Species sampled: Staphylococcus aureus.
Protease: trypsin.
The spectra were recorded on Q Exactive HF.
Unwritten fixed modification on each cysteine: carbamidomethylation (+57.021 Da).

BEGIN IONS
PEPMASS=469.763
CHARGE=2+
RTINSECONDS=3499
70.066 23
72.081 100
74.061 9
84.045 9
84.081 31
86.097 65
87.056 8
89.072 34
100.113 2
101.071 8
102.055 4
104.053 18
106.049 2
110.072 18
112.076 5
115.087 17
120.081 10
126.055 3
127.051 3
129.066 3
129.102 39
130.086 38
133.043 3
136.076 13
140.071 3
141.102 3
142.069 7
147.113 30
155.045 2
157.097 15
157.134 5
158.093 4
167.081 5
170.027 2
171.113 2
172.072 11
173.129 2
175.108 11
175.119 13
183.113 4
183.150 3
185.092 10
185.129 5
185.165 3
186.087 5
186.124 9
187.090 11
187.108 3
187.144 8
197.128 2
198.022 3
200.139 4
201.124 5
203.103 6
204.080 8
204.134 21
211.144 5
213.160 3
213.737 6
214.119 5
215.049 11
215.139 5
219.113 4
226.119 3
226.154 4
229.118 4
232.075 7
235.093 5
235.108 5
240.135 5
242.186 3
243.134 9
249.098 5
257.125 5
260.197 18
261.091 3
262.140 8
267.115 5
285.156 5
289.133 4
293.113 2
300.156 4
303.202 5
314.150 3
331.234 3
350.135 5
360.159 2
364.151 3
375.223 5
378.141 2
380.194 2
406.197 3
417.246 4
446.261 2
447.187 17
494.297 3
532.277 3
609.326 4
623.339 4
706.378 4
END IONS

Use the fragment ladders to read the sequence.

Since the precursor at m/z 469.763 has charge 2+, its neutral mass is 937.511 Da.

y ions read from the C-terminal end; the starting point is water plus a proton (19.018):
y1 147.113: +128.095 = K
y2 260.197: +113.084 = L/I
y3 331.234: +71.037 = A
y4 494.297: +163.063 = Y
y5 623.339: +129.042 = E
From: last y ion; to: whole peptide (MH+); difference: 315.18 = residues left unassigned

Together the steps give [gap 315.18]EYALK, with each open stretch written as its mass. Each L may be isoleucine.

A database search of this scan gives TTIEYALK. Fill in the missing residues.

315.18 = TTI (calculated 315.179)
Whole peptide: calculated 937.512 Da, measured 937.511.

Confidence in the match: secure, 99%
Fragment matches: 147.113 y1+, 260.197 y2+, 331.234 y3+, 494.297 y4+, 623.339 y5+, 203.103 b2+, 129.102 y1-H2O+, 130.086 y1-NH3+, 242.186 y2-H2O+, 185.092 b2-H2O+, 74.061 a1+, 175.108 a2+, 364.151 int(EYA), 406.197 int(IEY), 84.045 E-H2O immonium, 84.081 K-NH3 immonium, 86.097 L/I immonium, 102.055 E immonium, 136.076 Y immonium